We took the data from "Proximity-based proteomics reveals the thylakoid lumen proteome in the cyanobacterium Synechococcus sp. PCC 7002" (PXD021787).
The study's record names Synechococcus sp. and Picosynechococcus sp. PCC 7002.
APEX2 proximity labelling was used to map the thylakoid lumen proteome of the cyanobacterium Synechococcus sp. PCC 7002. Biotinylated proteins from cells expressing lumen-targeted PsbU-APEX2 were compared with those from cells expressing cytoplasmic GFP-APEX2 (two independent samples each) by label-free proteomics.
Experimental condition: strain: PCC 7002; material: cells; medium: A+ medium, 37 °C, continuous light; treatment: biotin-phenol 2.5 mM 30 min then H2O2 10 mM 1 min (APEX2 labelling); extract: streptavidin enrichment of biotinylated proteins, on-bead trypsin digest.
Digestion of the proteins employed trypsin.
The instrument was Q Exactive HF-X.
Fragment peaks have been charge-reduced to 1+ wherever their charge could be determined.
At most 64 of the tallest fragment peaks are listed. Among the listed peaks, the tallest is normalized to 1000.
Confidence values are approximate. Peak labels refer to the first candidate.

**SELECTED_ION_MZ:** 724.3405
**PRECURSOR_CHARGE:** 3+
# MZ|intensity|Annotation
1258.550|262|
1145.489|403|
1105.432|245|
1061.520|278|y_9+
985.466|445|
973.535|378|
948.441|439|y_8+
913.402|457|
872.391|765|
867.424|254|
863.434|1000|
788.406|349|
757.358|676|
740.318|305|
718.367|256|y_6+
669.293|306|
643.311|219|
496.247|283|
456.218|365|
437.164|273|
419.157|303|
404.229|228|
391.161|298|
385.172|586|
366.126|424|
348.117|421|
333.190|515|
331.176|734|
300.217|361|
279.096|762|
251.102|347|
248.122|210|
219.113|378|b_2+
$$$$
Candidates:
* FAVDQYGNQSLTELEAEEK 60%